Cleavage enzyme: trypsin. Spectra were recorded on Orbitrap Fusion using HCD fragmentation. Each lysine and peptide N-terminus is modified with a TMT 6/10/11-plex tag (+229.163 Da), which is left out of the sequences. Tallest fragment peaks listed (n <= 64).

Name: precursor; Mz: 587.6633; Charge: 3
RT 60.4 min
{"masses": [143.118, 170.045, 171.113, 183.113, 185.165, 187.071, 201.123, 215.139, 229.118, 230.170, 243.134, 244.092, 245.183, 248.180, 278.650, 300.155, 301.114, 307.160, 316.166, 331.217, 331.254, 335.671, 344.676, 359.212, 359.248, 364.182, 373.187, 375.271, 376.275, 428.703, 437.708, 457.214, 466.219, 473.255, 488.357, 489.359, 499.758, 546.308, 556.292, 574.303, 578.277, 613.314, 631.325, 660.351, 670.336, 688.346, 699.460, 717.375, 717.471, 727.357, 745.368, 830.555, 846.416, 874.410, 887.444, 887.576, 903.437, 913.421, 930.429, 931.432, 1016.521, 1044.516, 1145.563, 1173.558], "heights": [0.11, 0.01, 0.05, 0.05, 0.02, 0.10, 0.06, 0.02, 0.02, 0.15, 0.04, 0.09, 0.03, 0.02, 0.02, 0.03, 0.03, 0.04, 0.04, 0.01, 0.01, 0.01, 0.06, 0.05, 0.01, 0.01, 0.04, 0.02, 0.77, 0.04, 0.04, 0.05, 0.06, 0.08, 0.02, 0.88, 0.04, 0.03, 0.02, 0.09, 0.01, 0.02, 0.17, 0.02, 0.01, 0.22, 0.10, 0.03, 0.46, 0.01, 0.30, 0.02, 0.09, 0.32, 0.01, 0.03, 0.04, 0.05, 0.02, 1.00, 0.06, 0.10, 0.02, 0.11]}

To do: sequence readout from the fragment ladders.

Precursor (3+) at m/z 587.6633: neutral mass 1759.968 Da.

Here is the y series, read from the C-terminus and starting from water plus a proton (19.018):
y1 376.275: +357.257 = K(+229.16)
y2 489.359: +113.084 = L/I
y4 717.471: +228.112 = tentatively D + L/I, or E + V, or M + P, order unknown
y5 830.555: +113.084 = L/I
y6 887.576: +57.021 = G
End of the y ladder to MH+: 873.40 = residues left unassigned

b series read N-terminus first; origin at a proton (1.007):
b1 359.212: +358.205 = E with the terminal +229.16
b2 473.255: +114.043 = N
b3 574.303: +101.048 = T
b4 631.325: +57.022 = G
b5 688.346: +57.021 = G
b6 745.368: +57.022 = G
b7 874.410: +129.042 = E
b8 931.432: +57.022 = G
b9 1044.516: +113.084 = L/I
b10 1173.558: +129.042 = E
(MH+ - H2O) less the final b ion: 569.41 = residues left unassigned

b 1173.558 plus y 489.359 differs from the neutral mass plus two protons by 99.07 = V

The spectrum is assigned to ENTGGGEGIEVLK, calculated mass 1759.972 Da. The ladders do not distinguish L from I.

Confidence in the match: 0.99
Ion assignments: y1 +K (376.28), y2 +L (489.36), y2^2 (245.18), y4 +EV (717.47), y5 +I (830.56), y6 +G (887.58), b1 +E (359.21), b2 +N (473.26), b3 +T (574.30), b4 +G (631.33), b5 +G (688.35), b6 +G (745.37), b7 +E (874.41), b8 +G (931.43), b9 +I (1044.52), b10 +E (1173.56), y1-17 (359.25), y4-18 (699.46), b3-18 (556.29), b4-18 (613.31), b5-18 (670.34), b6-18 (727.36), b8-18 (913.42), a1 (331.22), a3 (546.31), a5 (660.35), a6 (717.38), a7 (846.42), a8 (903.44), a9 (1016.52), a10 (1145.56), internal-GI-28 (143.12), internal-GI (171.11), internal-GE (187.07), internal-EV-28 (201.12), internal-IE-28 (215.14), internal-EV (229.12), internal-IE (243.13), internal-GGE (244.09), internal-EGI (300.16), internal-GGGE (301.11), intact tag (230.17)